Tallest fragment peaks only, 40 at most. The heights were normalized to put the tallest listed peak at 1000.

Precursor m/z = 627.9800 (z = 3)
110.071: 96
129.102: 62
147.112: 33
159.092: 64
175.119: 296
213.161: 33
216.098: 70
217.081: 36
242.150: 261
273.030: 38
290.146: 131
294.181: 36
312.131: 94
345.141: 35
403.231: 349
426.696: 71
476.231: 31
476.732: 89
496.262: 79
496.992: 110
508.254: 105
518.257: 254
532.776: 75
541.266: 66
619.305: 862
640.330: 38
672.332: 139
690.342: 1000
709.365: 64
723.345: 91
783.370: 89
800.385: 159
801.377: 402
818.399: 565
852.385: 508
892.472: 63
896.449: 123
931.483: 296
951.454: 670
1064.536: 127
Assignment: SSHPVSQEVLQATDIDR
Chance of being right: 0.99
Elemental formula: C78H128N24O30
Calculated monoisotopic mass: 1880.9228 Da
Precursor error: -2.5 ppm
From protein: Thyrotropin-releasing hormone-degrading ectoenzyme (TRHDE, Q9UKU6)
Position in protein: 549-565
Order not fixed by the main ion series: S1-H3, P4-V5, S6-Q7
Annotated peaks:
110.071: 96 <Imm-H>
129.102: 62 <unassigned>
147.112: 33 <unassigned>
159.092: 64 <unassigned>
175.119: 296 <y1>
213.161: 33 <internal VL>
216.098: 70 <internal SQ>
217.081: 36 <internal TD>
242.150: 261 <internal LQ>
273.030: 38 <unassigned>
290.146: 131 <y2>
294.181: 36 <unassigned>
312.131: 94 <b3>
345.141: 35 <internal SQE>
403.231: 349 <y3>
426.696: 71 <b8++>
476.231: 31 <b9++>
476.732: 89 <unassigned>
496.262: 79 <unassigned>
496.992: 110 <unassigned>
508.254: 105 <b5>
518.257: 254 <y4>
532.776: 75 <b10++>
541.266: 66 <internal PVSQE>
619.305: 862 <y5>
640.330: 38 <internal PVSQEV>
672.332: 139 <y6-H2O>
690.342: 1000 <y6>
709.365: 64 <unassigned>
723.345: 91 <b7>
783.370: 89 <unassigned>
800.385: 159 <y7-H2O>
801.377: 402 <y7-NH3>
818.399: 565 <y7>
852.385: 508 <b8>
892.472: 63 <unassigned>
896.449: 123 <unassigned>
931.483: 296 <y8>
951.454: 670 <b9>
1064.536: 127 <b10>

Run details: The analysed material came from Homo sapiens. MS2 fragmentation method: HCD.